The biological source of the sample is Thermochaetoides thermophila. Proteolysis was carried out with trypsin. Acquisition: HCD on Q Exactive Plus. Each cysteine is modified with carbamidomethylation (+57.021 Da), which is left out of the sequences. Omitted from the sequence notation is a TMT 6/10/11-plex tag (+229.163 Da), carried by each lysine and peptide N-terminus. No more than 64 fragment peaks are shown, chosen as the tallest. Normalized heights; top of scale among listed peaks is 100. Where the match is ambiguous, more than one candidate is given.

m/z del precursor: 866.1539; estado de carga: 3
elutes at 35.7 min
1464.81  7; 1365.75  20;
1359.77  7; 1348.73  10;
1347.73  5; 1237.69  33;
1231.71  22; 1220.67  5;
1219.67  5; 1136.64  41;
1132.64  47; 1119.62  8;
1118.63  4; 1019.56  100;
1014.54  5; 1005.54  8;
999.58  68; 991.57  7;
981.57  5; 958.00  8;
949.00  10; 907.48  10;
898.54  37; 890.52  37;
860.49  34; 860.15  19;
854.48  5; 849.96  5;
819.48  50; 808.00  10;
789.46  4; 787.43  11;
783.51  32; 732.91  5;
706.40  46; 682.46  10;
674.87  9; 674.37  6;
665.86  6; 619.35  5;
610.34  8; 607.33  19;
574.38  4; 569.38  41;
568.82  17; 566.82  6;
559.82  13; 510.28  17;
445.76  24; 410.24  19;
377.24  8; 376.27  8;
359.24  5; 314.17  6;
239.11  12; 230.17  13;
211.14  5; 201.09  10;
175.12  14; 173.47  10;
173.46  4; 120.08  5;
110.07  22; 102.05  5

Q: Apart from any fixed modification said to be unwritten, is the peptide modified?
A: No modifications to list.

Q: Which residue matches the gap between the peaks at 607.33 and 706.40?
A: The step is 99.07; valine (V) has residue mass 99.07 and matches it.

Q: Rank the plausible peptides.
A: FTEVLAELVQTHTDTIPILAR (confidence 99%)

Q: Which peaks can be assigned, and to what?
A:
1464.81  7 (y13); 1365.75  20 (y12);
1359.77  7 (b10); 1348.73  10 (y12-NH3);
1347.73  5 (y12-H2O); 1237.69  33 (y11);
1231.71  22 (b9); 1220.67  5 (y11-H2O iso1);
1219.67  5 (y11-H2O); 1136.64  41 (y10);
1132.64  47 (b8); 1119.62  8 (b18^2);
1118.63  4 (y10-H2O); 1019.56  100 (b7);
1014.54  5 (b16^2); 1005.54  8 (b16-H2O^2);
999.58  68 (y9); 991.57  7 (a7);
981.57  5 (y9-H2O); 958.00  8 (b15^2);
949.00  10 (b15-H2O^2); 907.48  10 (b14^2);
898.54  37 (y8); 890.52  37 (b6);
860.49  34 (p-NH3^3); 860.15  19 (p-H2O^3);
854.48  5 (?); 849.96  5 (b13^2);
819.48  50 (b5); 808.00  10 (?);
789.46  4 (y14^2); 787.43  11 (?);
783.51  32 (y7); 732.91  5 (y13^2);
706.40  46 (b4); 682.46  10 (y6);
674.87  9 (y12-NH3^2); 674.37  6 (y12-H2O^2);
665.86  6 (?); 619.35  5 (y11^2);
610.34  8 (y11-H2O^2); 607.33  19 (b3);
574.38  4 (?); 569.38  41 (y5);
568.82  17 (y10^2); 566.82  6 (?);
559.82  13 (y10-H2O^2); 510.28  17 (?);
445.76  24 (?); 410.24  19 (?);
377.24  8 (b1); 376.27  8 (?);
359.24  5 (y3); 314.17  6 (LAE internal);
239.11  12 (TH internal); 230.17  13 (tag ion);
211.14  5 (IP internal); 201.09  10 (AE internal);
175.12  14 (y1); 173.47  10 (?);
173.46  4 (?); 120.08  5 (immonium F);
110.07  22 (immonium H); 102.05  5 (immonium E)